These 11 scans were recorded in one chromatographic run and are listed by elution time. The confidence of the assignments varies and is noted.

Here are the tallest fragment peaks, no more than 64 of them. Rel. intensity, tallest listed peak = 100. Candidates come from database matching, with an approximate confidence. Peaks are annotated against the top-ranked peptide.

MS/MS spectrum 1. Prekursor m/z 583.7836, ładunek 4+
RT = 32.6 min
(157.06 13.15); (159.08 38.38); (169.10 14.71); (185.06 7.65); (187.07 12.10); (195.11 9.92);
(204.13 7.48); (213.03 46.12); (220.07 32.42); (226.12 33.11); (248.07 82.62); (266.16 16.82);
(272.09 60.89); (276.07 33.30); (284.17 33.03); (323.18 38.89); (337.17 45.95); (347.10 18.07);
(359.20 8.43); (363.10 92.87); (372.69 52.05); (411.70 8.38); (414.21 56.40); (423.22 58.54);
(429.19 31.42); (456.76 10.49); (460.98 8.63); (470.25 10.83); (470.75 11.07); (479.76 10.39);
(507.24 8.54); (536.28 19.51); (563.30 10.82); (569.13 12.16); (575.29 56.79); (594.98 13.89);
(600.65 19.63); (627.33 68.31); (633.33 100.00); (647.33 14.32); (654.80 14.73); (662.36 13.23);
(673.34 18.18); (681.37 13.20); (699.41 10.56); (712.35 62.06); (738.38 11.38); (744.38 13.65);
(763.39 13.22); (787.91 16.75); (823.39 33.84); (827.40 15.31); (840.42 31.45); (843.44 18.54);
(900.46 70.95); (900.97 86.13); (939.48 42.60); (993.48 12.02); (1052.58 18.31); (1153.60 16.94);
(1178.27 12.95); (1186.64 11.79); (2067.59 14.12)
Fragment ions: 363.10 = b3 | 900.97 = y15^2+ 13C | 248.07 = b2 | 900.46 = y15^2+ | 712.35 = y5 | 575.29 = y4 | 939.48 = y7 | 823.39 = y6-17 | 284.17 = y2 | 220.07 = a2 | 840.42 = y6 | 429.19 = int. QHY | 600.65 = y15^3+ | 536.28 = int. PPQVN | 843.44 = y14-17^2+ | 1052.58 = y8 | 673.34 = int. PPQVNH | 347.10 = int. C(cam)DA | 1153.60 = y9 | 266.16 = y2-18 | 787.91 = y13^2+ | 738.38 = y12^2+ | 470.75 = y7^2+ 13C | 470.25 = y7^2+
Call: SC(cam)DAPPQVNHATIVQHYQHK picked at isotope +2
Assignment confidence: 0.99
Mods: carbamidomethylation on C2; Cleavages seen: 12 of 19; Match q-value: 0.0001; Order not shown by the fragments: S1-C2, A4-P5, P6-Q7, N9-A11, Y17-Q18, H19-K20

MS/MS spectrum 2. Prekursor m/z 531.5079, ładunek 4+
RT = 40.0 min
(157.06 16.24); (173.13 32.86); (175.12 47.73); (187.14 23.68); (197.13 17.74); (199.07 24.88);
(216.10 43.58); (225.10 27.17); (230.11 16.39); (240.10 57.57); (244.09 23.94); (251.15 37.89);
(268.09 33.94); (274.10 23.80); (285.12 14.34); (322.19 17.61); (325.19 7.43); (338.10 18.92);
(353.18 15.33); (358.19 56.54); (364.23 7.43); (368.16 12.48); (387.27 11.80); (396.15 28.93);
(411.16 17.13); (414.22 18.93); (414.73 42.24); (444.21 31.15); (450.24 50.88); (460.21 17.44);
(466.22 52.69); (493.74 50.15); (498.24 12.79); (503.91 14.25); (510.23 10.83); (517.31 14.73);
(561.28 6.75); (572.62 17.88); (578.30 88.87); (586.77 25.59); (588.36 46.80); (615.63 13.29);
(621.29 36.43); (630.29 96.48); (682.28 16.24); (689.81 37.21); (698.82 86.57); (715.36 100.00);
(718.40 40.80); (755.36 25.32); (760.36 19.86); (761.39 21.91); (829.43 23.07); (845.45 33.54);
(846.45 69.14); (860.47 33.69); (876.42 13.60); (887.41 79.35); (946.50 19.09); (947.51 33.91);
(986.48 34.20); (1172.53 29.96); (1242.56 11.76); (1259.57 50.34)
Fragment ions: 715.36 = y5 | 630.29 = y11^2+ | 578.30 = y4 | 698.82 = y12^2+ | 887.41 = y7 | 358.19 = y5^2+ | 466.22 = y12^3+ | 450.24 = y3 | 1259.57 = y11 | 493.74 = y8^2+ | 175.12 = y1 | 216.10 = a2 | 251.15 = int. IH | 689.81 = y12-18^2+ | 621.29 = y11-18^2+ | 986.48 = y8 | 444.21 = y7^2+ | 225.10 = int. HS | 586.77 = y10^2+ | 755.36 = y13^2+ | 244.09 = b2 | 274.10 = int. SGE | 322.19 = y2 | 411.16 = int. HSGE | 503.91 = y13^3+ | 1242.56 = y11-17 | 364.23 = int. IIH | 561.28 = y4-17
Call: NEQQIIHSGEVGDHQQFR picked at isotope +1
Assignment confidence: 0.98
Mods: none; Cleavages seen: 12 of 17; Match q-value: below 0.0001; Order not shown by the fragments: N1-E2, Q3-I5, G9-E10, G12-D13

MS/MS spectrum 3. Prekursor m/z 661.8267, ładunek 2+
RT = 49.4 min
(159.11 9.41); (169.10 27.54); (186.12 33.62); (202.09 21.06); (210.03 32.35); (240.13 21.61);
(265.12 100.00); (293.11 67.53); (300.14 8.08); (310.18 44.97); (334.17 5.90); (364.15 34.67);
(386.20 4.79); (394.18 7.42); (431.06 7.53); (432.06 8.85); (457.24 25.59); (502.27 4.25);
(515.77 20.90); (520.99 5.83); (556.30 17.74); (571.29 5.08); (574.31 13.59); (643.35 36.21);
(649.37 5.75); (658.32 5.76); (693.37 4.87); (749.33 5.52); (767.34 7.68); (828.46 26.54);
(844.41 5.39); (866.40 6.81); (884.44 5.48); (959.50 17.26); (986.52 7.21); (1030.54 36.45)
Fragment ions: 265.12 = a2 | 293.11 = b2 | 310.18 = y2 | 1030.54 = y8 | 643.35 = y5 | 364.15 = b3 | 828.46 = y6 | 457.24 = y3 | 515.77 = y8^2+ | 959.50 = y7 | 767.34 = b6 | 866.40 = b7 | 334.17 = int. SVF | 749.33 = b6-18 | 571.29 = y9-18^2+
Call: YEAMK(cam)SVFYK
Assignment confidence: 0.75

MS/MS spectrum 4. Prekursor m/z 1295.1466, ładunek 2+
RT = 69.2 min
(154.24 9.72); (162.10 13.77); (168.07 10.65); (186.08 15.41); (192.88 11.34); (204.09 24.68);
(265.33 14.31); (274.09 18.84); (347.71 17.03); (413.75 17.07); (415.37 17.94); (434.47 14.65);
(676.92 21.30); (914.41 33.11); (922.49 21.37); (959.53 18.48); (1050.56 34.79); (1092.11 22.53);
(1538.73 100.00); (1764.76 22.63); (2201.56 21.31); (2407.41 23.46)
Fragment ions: 1538.73 = y14 | 1050.56 = b9 | 914.41 = y8 | 922.49 = b8
Call: VTIQTELHQPSTLPEPPQEGAC(cam)R picked at isotope +1
Assignment confidence: 0.60

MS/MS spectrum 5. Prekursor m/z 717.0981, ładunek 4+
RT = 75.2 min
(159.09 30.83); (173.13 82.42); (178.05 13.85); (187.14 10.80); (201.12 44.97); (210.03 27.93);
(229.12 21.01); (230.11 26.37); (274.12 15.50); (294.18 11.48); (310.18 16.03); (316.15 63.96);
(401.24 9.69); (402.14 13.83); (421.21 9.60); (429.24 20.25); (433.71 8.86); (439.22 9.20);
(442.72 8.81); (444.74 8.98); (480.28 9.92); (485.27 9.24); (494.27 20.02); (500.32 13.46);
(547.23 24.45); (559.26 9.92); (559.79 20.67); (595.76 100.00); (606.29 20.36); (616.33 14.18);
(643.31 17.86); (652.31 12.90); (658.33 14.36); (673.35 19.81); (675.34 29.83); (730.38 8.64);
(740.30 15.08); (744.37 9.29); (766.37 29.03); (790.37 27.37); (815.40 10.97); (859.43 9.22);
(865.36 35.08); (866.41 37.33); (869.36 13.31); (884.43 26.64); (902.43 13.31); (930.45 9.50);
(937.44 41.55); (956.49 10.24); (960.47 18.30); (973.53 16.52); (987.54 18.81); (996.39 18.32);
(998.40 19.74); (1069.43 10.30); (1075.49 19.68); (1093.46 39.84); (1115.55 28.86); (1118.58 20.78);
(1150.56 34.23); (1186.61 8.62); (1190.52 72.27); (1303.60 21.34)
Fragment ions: 595.76 = y11^2+ | 1190.52 = y11 | 1093.46 = y10 | 865.36 = y8 | 159.09 = imm(W) | 547.23 = y10^2+ | 1118.58 = b10 | 559.79 = b10^2+ | 606.29 = y5 | 494.27 = b9^2+ | 673.35 = b12^2+ | 987.54 = b9 | 996.39 = y9 | 616.33 = b11^2+ | 485.27 = b9-18^2+ | 444.74 = b8^2+
Call: VLHVTHNSVMINWAAPPMGSDTNSER picked at isotope +2
Assignment confidence: 0.90
Mods: none; Cleavages seen: 10 of 25; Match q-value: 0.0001; Order not shown by the fragments: V1-S8, W13-A15, G19-D21, T22-R26

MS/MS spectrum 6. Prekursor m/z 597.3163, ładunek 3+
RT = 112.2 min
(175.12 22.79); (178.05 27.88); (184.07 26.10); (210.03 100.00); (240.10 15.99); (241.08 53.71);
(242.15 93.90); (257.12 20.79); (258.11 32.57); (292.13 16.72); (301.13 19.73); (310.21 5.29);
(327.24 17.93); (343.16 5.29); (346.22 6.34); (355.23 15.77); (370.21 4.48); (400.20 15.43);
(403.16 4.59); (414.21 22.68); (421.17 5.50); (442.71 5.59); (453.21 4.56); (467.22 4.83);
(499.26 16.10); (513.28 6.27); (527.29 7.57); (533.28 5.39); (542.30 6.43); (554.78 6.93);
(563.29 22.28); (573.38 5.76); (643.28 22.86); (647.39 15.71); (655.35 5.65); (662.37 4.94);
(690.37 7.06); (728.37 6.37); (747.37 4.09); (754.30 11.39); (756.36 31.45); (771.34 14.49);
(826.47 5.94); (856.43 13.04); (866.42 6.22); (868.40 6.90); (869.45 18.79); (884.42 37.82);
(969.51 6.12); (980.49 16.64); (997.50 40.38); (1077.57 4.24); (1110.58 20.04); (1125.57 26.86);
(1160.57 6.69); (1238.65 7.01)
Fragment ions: no assignments
Call: no reliable match

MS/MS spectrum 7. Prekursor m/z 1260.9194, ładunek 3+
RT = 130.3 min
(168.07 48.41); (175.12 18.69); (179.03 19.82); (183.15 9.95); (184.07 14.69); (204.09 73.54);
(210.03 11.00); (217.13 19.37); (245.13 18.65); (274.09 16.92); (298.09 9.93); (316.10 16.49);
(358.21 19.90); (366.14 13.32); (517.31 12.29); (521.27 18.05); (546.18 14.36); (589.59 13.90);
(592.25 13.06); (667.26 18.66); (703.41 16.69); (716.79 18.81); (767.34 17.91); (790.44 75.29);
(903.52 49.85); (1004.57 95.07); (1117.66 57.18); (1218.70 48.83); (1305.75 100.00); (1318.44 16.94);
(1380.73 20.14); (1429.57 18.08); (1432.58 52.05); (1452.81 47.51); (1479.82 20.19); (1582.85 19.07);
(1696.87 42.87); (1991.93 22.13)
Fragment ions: 1305.75 = y12 | 1004.57 = y9 | 790.44 = y7 | 1117.66 = y10 | 1432.58 = b12 | 903.52 = y8 | 1218.70 = y11 | 1452.81 = y13 | 1696.87 = y15 | 358.21 = int. PFL | 217.13 = int. PF-28 | 716.79 = b12^2+ | 175.12 = y1 | 667.26 = b11^2+ | 245.13 = int. PF | 767.34 = int. PFLYMD | 703.41 = y6 | 546.18 = int. PC(cam)C(cam)Q | 517.31 = y4
Call: MPC(cam)C(cam)QTTSTEHVPFLYMDEFSTLTISSVQLTR picked at isotope +1
Assignment confidence: 0.90
Mods: carbamidomethylation on C3 and carbamidomethylation on C4; Cleavages seen: 13 of 31; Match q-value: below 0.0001; Order not shown by the fragments: M1-H11, P13-M17, D18-E19, S27-V28, Q29-T31

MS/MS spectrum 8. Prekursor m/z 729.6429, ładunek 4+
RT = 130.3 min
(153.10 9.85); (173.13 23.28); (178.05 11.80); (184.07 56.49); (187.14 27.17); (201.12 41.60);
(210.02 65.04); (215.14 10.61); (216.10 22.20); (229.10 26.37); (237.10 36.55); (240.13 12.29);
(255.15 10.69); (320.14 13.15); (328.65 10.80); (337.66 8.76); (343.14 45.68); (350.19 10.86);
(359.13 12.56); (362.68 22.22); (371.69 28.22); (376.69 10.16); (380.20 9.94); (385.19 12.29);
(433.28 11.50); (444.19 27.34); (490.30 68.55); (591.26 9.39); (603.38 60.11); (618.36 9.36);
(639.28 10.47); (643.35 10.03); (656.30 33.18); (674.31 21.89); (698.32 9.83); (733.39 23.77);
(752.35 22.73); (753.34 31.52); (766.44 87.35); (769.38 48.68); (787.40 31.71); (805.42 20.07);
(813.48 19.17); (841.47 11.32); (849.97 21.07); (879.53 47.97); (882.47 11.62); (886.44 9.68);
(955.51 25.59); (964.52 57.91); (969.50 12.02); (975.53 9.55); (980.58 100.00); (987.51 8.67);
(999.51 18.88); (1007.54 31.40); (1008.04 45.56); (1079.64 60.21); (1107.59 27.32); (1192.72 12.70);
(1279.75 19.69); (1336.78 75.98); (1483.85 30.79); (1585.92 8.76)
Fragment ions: 980.58 = y9 | 766.44 = y7 | 1336.78 = y13 | 490.30 = y5 | 1079.64 = y10 | 603.38 = y6 | 769.38 = b7-18 | 879.53 = y8 | 343.14 = int. PMN | 1008.04 = y19^2+ 13C | 201.12 = int. LS | 656.30 = b6-18 | 787.40 = b7 | 1007.54 = y19^2+ | 1483.85 = y14 | 444.19 = int. PMNT | 187.14 = int. TL-28 | 229.10 = int. PM | 955.51 = y18-17^2+ | 173.13 = int. LS-28 | 216.10 = int. NT | 674.31 = b6 | 849.97 = y16^2+ | 1279.75 = y12 | 1192.72 = y11 | 240.13 = b2-17 | 385.19 = b7-18^2+ | 969.50 = b9-18 | 882.47 = b8-18 | 433.28 = y4 | 841.47 = y16-17^2+ | 328.65 = b6-18^2+ | 215.14 = int. TL | 591.26 = int. PMNTF | 337.66 = b6^2+ | 987.51 = b9
Call: QKDSNTLLSPMNTFGSLVTLYLGASKK picked at isotope +2
Assignment confidence: 0.98
Mods: none; Cleavages seen: 16 of 26; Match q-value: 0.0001; Order not shown by the fragments: Q1-T6, P10-M11, N12-T13, A24-K27

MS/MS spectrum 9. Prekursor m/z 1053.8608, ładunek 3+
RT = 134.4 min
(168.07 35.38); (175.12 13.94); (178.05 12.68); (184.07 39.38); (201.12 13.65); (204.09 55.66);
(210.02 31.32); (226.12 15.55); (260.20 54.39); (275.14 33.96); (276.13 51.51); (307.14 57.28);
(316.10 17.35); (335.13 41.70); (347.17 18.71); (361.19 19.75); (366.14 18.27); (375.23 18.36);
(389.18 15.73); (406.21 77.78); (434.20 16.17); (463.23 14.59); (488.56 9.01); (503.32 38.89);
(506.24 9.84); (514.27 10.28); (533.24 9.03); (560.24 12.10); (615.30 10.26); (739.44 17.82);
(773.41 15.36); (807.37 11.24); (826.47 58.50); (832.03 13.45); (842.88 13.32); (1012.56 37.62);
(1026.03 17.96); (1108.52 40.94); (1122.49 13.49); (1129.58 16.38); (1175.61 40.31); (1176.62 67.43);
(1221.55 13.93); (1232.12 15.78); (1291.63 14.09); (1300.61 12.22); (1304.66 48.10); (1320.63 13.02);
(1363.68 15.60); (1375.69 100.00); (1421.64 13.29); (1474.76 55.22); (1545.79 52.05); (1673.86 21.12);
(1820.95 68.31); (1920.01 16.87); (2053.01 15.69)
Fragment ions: 1375.69 = y11 | 406.21 = a5 | 1820.95 = y15 | 1176.62 = y20^2+ | 826.47 = y7 | 1474.76 = y12 | 260.20 = y2 | 1545.79 = y13 | 276.13 = int. FQ | 1304.66 = y10 | 335.13 = int. GGGY | 1108.52 = b12 | 1175.61 = y9 | 503.32 = y4 | 1012.56 = y8 | 1673.86 = y14 | 347.17 = int. FQA | 375.23 = y3 | 1026.03 = y17^2+ | 739.44 = y6 | 1920.01 = y16 | 434.20 = b5 | 1232.12 = y21-17^2+ | 773.41 = y13^2+ | 1221.55 = b13-18 | 1320.63 = b14-18 | 560.24 = b7-18 | 807.37 = b9 | 506.24 = int. MVFQ
Call: VGGGYGSTQSTIMVFQAVAEYWSHVKDLK picked at isotope +1
Assignment confidence: 0.98
Mods: none; Cleavages seen: 17 of 28; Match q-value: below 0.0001; Order not shown by the fragments: V1-Y5, G6-Q9, S10-I12, H24-V25, L28-K29

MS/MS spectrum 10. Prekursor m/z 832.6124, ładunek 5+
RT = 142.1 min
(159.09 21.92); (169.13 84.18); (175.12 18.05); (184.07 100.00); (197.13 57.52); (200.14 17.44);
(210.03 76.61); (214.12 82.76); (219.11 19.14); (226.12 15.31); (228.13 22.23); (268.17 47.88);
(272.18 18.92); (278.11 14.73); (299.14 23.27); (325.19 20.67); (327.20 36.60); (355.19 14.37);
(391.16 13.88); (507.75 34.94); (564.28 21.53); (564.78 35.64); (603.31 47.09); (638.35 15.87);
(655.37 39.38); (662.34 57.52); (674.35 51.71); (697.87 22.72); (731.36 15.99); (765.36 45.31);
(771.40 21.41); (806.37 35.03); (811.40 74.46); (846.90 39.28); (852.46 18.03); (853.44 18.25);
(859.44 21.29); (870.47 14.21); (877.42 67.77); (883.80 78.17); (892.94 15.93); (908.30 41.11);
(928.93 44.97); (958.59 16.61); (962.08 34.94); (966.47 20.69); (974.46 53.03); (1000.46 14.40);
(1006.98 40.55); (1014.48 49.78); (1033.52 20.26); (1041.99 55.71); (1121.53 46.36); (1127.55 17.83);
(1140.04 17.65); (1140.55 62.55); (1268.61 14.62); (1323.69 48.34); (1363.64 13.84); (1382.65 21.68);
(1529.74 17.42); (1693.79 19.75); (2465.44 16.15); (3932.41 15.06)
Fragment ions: 214.12 = b2 | 811.40 = y8 | 1140.55 = y20^2+ 13C | 1041.99 = y18^2+ | 974.46 = y9 | 674.35 = y7 | 268.17 = int. APV | 603.31 = y6 | 1121.53 = y10 | 765.36 = y13^2+ | 655.37 = b6 | 846.90 = y14^2+ | 327.20 = b3 | 228.13 = int. VAG | 1382.65 = y12 | 325.19 = int. PVAG | 1033.52 = b10 | 853.44 = b9-17 | 852.46 = b9-18 | 1140.04 = y20^2+ | 1529.74 = y13 | 638.35 = b6-17 | 1268.61 = y11 | 870.47 = b9
Call: NVITNIGSAYNPSTGVFAAPVAGVYYFNFFYHAGGNEVK picked at isotope +3
Assignment confidence: 0.85
Mods: none; Cleavages seen: 16 of 38; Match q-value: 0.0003; Order not shown by the fragments: N1-V2, T4-I6, G7-A9, N11-A19, P20-V21, A22-Y25, G34-K39

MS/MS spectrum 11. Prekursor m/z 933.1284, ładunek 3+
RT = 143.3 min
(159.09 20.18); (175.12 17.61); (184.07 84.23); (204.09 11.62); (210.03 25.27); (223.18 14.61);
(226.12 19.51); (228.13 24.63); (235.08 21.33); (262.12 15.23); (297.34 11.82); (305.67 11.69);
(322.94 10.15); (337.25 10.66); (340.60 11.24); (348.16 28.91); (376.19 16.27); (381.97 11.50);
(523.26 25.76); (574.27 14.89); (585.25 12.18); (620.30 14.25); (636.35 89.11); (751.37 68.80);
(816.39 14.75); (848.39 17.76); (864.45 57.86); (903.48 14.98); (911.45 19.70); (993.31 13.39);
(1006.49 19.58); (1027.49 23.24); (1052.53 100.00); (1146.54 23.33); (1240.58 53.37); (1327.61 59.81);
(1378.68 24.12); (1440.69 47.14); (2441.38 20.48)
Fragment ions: 1052.53 = y9 | 636.35 = y5 | 751.37 = y6 | 1327.61 = y12 | 864.45 = y7 | 1240.58 = y11 | 1440.69 = y13 | 348.16 = b3 | 523.26 = y4 | 235.08 = b2 | 175.12 = y1 | 376.19 = y3 | 620.30 = b11-18^2+
Call: M(ox)SITTTYSLKDVLSGMGMLDIFSNR picked at isotope +1
Assignment confidence: 0.99
Mods: oxidation on M1; Cleavages seen: 12 of 24; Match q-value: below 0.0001; Order not shown by the fragments: M1-S2, T4-V12, G15-M16, G17-M18, S23-N24

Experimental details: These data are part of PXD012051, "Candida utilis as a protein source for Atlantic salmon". The sample is from Salmo salar. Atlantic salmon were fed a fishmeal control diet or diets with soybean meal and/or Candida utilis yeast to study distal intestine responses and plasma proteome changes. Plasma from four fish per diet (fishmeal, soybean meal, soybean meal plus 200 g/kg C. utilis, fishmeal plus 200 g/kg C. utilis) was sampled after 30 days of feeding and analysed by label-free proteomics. Sample details: material: blood plasma. For digestion, trypsin was used. The instrument was Q Exactive.